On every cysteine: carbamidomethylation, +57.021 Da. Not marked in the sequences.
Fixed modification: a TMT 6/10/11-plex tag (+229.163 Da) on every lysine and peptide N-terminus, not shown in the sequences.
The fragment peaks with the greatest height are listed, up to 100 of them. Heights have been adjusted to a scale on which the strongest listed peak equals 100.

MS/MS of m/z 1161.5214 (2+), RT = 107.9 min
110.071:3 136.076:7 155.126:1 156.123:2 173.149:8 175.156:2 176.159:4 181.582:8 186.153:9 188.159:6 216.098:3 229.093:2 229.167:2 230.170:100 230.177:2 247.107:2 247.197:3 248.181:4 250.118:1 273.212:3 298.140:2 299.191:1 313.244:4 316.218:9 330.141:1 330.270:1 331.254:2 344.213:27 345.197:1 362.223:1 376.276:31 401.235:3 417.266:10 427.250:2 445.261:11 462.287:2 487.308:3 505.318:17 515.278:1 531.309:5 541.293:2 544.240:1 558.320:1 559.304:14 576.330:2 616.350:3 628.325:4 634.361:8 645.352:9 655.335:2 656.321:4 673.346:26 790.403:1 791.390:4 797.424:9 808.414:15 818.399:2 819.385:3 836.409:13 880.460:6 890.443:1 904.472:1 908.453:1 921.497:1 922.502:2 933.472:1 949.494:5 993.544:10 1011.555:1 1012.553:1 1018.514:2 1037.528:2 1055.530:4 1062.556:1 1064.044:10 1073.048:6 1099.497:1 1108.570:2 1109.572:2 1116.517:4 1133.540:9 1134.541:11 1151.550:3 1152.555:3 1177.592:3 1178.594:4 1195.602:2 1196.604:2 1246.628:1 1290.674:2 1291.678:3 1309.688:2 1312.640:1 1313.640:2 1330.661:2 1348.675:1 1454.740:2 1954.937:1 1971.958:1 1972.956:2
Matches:
1. NTNNYLS(+79.97)DIT(+79.97)YEEK - firm, 99%
Mass error: +0.5 ppm; Bond coverage: 10 of 13; Protein: Leucine-rich repeat protein (PF3D7_0612200, C6KSW6); Location: 595-608
Peak identities: imm Y at 136.076, int. TN at 216.098, int. NN at 229.093, tag ion at 230.170, a1 at 316.218, int. TNN at 330.141, b1 at 344.213, y1 at 376.276, a2 at 417.266, b2-H2O at 427.250, b2 at 445.261, y2-H2O at 487.308, y2 at 505.318, a3 at 531.309, b3-H2O at 541.293, b3 at 559.304, y3-H2O at 616.350, y3 at 634.361, a4 at 645.352, b4-H2O at 655.335, b4-NH3 at 656.321, b4 at 673.346, y4 at 797.424, a5 at 808.414, b5-H2O at 818.399, b5-NH3 at 819.385, b5 at 836.409, y5-H3PO4 at 880.460, a6 at 921.497, a6 isotope at 922.502, b6 at 949.494, y6-H3PO4 at 993.544, b7-H3PO4 at 1018.514, y7-H3PO4 at 1108.570, y7-H3PO4 isotope at 1109.572, b8-H3PO4 at 1133.540, b8-H3PO4 isotope at 1134.541, b9-H3PO4 at 1246.628

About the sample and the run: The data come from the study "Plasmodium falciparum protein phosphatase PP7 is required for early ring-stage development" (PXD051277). organism=Plasmodium falciparum 3D7. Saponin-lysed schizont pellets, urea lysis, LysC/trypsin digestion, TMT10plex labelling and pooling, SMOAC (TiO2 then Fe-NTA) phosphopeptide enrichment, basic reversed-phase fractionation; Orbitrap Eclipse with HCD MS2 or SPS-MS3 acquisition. Sample details: strain: 3D7 DiCre PP7-HA:loxP; material: schizonts (saponin-lysed parasite pellet); medium: RPMI 1640 with Albumax II in human erythrocytes; extract: SMOAC phosphopeptide enrichment, basic reversed-phase fractionation; tmt channels: vehicle (DMSO) vs rapamycin-induced PP7 disruption, 5 each; fraction: fraction 4. Proteins were digested with trypsin. The peptide ions were fragmented by HCD; the mass spectrometer was Orbitrap Eclipse.